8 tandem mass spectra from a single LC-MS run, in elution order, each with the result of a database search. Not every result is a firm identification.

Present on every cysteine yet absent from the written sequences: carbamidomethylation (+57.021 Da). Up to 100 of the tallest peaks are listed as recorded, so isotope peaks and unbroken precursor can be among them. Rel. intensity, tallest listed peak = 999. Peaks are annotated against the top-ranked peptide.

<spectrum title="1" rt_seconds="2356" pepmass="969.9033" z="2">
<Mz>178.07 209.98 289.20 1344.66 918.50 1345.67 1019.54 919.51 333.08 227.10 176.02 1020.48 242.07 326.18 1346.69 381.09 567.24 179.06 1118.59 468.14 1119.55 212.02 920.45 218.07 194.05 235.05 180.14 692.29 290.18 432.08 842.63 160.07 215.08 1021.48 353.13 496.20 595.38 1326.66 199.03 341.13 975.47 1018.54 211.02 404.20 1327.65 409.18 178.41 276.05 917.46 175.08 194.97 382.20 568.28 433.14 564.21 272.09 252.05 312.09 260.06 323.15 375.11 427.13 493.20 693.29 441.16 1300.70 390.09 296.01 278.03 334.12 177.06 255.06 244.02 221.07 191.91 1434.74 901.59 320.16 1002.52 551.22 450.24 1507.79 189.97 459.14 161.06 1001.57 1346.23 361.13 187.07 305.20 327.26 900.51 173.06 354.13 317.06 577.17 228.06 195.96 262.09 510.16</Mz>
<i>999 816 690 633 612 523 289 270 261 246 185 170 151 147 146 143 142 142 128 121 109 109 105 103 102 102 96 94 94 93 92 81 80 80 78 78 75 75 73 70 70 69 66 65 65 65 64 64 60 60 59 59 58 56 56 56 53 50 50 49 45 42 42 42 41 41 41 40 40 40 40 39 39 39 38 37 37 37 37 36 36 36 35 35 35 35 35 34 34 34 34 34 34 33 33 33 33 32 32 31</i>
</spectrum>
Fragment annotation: 289.20 [y2], 1344.66 [y11], 918.50 [y7], 1345.67 [y11 isotope], 1019.54 [y8], 919.51 [y7 isotope], 1020.48 [y8 isotope], 567.24 [a5], 1118.59 [y9 or b10], 692.29 [y5 or b6], 432.08 [b4], 215.08 [b2], 1021.48 [b9], 595.38 [b5], 1326.66 [y11-H2O], 175.08 [y1], 564.21 [y4], 1002.52 [y8-NH3], 1001.57 [y8-H2O], 900.51 [y7-H2O]
Peptide candidates:
#1 VDCGYPEVTPEQCN(+0.98)NR, probable, 90%
#2 VDCGYPEVTPEQCNN(+0.98)R, outside chance, 5%
The site of the modification is ambiguous.
Modified residues: deamidation on N14 | Calculated mass: 1937.7884 Da | Share of listed intensity explained: 37% | Bonds covered: 8 of 15 | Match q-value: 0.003 | Order not shown by the fragments: V1-D2, C3-G4, P6-V8, P10-Q12, C13-N14

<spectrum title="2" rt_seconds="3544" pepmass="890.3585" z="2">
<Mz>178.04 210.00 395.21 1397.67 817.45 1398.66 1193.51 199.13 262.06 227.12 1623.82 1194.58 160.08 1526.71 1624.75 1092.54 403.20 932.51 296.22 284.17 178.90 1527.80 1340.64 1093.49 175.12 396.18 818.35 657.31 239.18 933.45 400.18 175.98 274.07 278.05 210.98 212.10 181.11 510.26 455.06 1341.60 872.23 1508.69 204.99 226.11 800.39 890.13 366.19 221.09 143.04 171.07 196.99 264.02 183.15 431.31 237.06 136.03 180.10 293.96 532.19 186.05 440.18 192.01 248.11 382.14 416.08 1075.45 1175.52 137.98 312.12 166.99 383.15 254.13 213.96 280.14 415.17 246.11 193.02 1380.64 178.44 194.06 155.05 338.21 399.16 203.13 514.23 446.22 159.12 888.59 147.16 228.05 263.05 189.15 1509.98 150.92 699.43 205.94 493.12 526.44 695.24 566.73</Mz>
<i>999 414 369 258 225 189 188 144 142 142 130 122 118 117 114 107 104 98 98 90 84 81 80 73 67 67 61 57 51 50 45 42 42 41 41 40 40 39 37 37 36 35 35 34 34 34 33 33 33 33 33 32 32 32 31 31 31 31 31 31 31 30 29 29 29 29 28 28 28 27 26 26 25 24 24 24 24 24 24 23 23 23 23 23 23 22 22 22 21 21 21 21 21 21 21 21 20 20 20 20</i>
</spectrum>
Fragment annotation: no ion series assigned
Peptide candidates: unknown

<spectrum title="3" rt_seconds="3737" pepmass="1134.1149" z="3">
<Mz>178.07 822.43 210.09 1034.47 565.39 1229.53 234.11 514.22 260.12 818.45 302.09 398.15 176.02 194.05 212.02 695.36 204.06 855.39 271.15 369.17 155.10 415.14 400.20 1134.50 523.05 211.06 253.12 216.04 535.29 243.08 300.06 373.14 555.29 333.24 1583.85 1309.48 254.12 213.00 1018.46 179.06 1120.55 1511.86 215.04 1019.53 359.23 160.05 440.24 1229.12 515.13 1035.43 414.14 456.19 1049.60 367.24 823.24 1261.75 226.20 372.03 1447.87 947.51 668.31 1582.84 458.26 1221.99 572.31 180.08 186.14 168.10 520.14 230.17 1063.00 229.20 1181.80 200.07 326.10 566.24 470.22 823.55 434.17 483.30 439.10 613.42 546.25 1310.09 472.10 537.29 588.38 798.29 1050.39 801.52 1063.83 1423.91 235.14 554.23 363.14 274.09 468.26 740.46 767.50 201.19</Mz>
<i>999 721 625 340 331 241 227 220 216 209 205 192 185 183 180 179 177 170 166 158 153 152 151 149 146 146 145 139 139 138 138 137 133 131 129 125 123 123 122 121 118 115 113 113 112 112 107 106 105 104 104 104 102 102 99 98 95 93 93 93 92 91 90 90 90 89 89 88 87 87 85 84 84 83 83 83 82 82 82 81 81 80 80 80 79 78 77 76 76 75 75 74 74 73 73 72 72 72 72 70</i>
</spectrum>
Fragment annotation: 234.11 [y2], 695.36 [y6], 855.39 [y7], 271.15 [b2], 369.17 [b3-NH3], 253.12 [b2-H2O], 535.29 [y5], 555.29 [b5-NH3], 333.24 [y3], 1018.46 [y8], 440.24 [b4-NH3], 1229.12 [y19++], 1049.60 [y16++], 668.31 [b6-NH3], 572.31 [b5], 229.20 [b4++], 554.23 [b5-H2O], 767.50 [b7-NH3]
Peptide candidates:
#1 (+43.01)-KVDADLVCPDFCCGHCYNQYCCSDVSK, probable, 90%
Modified residues: carbamylation on the N-terminus | Calculated mass: 3399.3182 Da | Share of listed intensity explained: 16% | Bonds covered: 11 of 26 | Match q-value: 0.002 | Order not shown by the fragments: K1-V2, D3-A4, L6-C8, P9-F11, C12-Q19, S23-D24, S26-K27

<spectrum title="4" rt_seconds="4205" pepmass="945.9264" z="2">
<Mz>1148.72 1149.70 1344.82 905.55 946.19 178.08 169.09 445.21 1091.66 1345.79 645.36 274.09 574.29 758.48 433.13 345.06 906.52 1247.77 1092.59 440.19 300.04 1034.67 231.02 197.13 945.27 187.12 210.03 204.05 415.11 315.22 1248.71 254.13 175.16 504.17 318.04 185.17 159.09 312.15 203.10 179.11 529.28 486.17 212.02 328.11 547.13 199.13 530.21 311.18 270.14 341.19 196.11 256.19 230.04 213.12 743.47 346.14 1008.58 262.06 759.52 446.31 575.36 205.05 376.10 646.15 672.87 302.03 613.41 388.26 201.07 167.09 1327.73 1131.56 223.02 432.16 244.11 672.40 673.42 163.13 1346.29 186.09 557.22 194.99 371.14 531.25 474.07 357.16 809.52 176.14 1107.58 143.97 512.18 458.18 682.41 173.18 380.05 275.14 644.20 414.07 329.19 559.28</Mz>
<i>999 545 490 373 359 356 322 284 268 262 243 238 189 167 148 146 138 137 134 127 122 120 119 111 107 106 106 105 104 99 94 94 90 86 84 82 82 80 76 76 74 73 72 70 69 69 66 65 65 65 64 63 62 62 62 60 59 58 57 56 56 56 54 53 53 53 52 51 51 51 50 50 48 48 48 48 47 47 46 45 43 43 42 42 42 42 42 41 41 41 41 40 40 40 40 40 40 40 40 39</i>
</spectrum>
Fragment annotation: 1148.72 [y12], 1149.70 [y12 isotope], 1344.82 [y14], 905.55 [y9], 445.21 [y5], 1091.66 [y11], 1345.79 [y14 isotope], 645.36 [y7], 274.09 [y2], 574.29 [y6], 758.48 [y8], 345.06 [b3], 906.52 [y9 isotope], 1247.77 [y13], 1092.59 [y11 isotope], 1034.67 [y10], 1248.71 [y13 isotope], 175.16 [y1], 529.28 [b5-H2O], 212.02 [b2-H2O], 547.13 [b5], 256.19 [y2-H2O], 230.04 [b2], 743.47 [b7], 759.52 [y8 isotope], 446.31 [y5 isotope], 575.36 [y6 isotope], 388.26 [y4], 1327.73 [y14-NH3], 1131.56 [y12-NH3], 432.16 [b4], 644.20 [b6], 414.07 [b4-H2O]
Peptide candidates:
#1 (+43.01)-ADDSDPVGGEFLAEGGGVR, favoured, 75%

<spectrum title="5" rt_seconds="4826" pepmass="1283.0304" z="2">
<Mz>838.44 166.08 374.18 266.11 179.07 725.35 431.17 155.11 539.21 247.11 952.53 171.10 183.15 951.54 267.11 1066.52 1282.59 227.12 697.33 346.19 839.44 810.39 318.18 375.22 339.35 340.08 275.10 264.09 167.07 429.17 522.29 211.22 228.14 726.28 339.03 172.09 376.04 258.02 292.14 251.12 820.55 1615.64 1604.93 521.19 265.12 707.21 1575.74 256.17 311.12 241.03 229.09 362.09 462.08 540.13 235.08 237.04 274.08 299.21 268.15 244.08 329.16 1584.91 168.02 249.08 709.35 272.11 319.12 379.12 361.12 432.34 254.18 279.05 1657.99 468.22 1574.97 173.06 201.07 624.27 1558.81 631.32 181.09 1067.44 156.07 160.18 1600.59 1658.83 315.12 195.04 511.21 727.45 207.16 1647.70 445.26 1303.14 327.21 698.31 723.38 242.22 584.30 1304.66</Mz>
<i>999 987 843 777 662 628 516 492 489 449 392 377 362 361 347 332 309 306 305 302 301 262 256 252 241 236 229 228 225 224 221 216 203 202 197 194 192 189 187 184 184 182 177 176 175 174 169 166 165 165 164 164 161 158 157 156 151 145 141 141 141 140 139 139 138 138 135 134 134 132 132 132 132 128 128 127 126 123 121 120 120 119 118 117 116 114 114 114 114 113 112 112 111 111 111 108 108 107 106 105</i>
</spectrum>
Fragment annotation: 838.44 [b7], 374.18 [a4], 266.11 [y2], 179.07 [y1], 725.35 [b6], 155.11 [b2-NH3], 539.21 [b5], 951.54 [b8], 1066.52 [b9], 697.33 [a6], 839.44 [b7 isotope], 810.39 [a7], 429.17 [y3], 522.29 [b5-NH3], 726.28 [b6 isotope], 172.09 [b2], 521.19 [b5-H2O], 707.21 [b6-H2O], 540.13 [b5 isotope], 709.35 [y6-H2O], 1067.44 [b9 isotope], 511.21 [a5], 1647.70 [a14]
Peptide candidates:
#1 GNDDHWIIDTDYETYAVQYSC, secure, 99%
Modified residues: only the fixed ones | Calculated mass: 2564.0438 Da | Share of listed intensity explained: 36% | Bonds covered: 9 of 20 | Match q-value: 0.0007 | Order not shown by the fragments: G1-N2, D3-H5, T10-Q18

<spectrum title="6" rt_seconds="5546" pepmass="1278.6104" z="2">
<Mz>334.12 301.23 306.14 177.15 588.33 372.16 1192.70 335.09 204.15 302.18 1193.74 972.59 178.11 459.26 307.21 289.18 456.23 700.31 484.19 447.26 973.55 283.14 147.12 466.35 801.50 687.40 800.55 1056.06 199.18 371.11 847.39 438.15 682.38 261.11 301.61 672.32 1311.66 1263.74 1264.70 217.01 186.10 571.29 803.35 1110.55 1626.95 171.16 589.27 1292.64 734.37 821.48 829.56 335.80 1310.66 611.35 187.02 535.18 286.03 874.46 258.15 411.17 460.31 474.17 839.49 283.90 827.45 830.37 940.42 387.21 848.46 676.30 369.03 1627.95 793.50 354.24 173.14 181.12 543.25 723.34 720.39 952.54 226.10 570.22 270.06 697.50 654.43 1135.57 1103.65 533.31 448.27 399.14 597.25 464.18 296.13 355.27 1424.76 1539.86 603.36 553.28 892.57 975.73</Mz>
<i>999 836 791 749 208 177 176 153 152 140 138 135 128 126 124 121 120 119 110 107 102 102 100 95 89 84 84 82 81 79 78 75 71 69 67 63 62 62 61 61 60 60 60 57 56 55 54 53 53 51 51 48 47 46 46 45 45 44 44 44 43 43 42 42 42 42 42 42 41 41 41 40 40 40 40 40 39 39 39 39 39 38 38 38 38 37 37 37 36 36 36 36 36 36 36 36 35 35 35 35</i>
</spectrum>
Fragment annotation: 334.12 [b3], 301.23 [y3], 306.14 [a3], 177.15 [a2], 588.33 [y6], 372.16 [y4], 1192.70 [y12], 204.15 [y2], 1193.74 [y12 isotope], 972.59 [y10], 459.26 [y5], 447.26 [b4], 973.55 [y10 isotope], 283.14 [y3-H2O], 147.12 [y1], 687.40 [y7], 800.55 [y8], 1263.74 [y13], 1264.70 [y13 isotope], 186.10 [y2-H2O], 571.29 [y6-NH3], 589.27 [y6 isotope], 460.31 [y5 isotope], 354.24 [y4-H2O], 570.22 [y6-H2O], 1135.57 [y11], 448.27 [b4 isotope], 1539.86 [y15]
Peptide candidates:
#1 GFEIPTN(+0.98)GLSEFAGYGDLVESAPGK, probable, 85%
Modified residues: deamidation on N7 | Calculated mass: 2555.2068 Da | Share of listed intensity explained: 57% | Bonds covered: 15 of 24 | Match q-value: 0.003 | Order not shown by the fragments: G1-E3, P5-S10, E11-F12, G16-D17

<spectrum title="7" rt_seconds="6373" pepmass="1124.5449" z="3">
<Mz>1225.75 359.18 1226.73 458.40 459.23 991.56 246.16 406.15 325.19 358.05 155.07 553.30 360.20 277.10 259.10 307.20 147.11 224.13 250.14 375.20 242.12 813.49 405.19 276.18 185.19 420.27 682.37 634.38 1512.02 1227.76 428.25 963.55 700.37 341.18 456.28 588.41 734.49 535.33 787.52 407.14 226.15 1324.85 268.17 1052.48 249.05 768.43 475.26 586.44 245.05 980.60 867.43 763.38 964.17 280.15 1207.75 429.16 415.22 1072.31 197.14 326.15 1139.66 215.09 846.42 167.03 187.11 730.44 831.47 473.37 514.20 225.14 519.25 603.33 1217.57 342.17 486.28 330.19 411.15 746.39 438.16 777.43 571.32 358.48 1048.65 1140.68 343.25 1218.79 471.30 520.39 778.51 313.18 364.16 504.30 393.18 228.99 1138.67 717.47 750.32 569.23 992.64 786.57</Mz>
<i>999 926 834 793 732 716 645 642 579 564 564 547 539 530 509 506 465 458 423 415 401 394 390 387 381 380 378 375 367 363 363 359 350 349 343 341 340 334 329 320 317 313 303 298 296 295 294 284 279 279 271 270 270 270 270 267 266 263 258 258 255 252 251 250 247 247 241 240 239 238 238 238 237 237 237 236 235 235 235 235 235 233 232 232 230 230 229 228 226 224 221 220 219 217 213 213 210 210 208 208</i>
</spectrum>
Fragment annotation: 1225.75 [y10], 359.18 [y3], 1226.73 [y10 isotope], 458.40 [y4], 991.56 [y8], 246.16 [y2], 325.19 [b4-H2O], 155.07 [b2], 553.30 [b6-H2O], 147.11 [y1], 224.13 [b3-H2O], 242.12 [b3], 813.49 [b8 or y14++], 700.37 [b7], 456.28 [b5], 1324.85 [y11], 586.44 [y5], 438.16 [b5-H2O], 571.32 [b6], 1138.67 [y9], 992.64 [y8 isotope]
Peptide candidates:
#1 GPSTLDELFEELDKNGDGEVSFEEFQVLVK at M+1, favoured, 70%
#2 GPSTLDELFEELDKN(+0.98)GDGEVSFEEFQVLVK, outside chance, 15%

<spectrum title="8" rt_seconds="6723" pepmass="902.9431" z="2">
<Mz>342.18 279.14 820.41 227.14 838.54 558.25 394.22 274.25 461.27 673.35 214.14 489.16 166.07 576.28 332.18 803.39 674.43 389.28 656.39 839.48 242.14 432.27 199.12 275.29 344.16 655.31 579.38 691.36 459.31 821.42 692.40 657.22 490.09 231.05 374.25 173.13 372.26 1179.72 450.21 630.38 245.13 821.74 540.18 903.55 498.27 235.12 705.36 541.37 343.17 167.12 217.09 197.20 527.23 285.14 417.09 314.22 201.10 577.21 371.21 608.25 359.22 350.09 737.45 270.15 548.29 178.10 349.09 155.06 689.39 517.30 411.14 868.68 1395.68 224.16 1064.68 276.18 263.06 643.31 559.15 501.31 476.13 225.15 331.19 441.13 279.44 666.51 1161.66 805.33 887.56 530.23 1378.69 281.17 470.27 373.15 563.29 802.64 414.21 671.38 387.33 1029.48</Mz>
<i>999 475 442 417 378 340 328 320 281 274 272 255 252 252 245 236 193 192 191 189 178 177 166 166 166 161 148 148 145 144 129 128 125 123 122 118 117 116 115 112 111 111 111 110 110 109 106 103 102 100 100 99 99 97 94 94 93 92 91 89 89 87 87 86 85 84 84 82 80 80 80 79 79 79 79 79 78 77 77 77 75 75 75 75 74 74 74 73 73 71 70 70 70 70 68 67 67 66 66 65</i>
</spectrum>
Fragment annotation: 279.14 [y2], 820.41 [b8-H2O], 838.54 [b8], 461.27 [y4-H2O], 673.35 [b7-H2O], 214.14 [a2], 166.07 [y1], 389.28 [b3], 839.48 [b8 isotope], 242.14 [b2], 691.36 [b7], 459.31 [b4-NH3], 374.25 [y3-H2O], 372.26 [b3-NH3], 371.21 [b3-H2O], 1395.68 [b13-H2O], 224.16 [b2-H2O], 1064.68 [b10], 476.13 [b4]
Peptide candidates:
#1 QLFSGGTFPEDFSILF, secure, 99%
Modified residues: none | Calculated mass: 1803.8720 Da | Share of listed intensity explained: 27% | Bonds covered: 8 of 15 | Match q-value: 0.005 | Order not shown by the fragments: Q1-L2, G5-T7, P9-E10, D11-I14

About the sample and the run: Digestion protease: trypsin. Fragmentation type: HCD. Expect fragment mass errors of up to 0.5 m/z.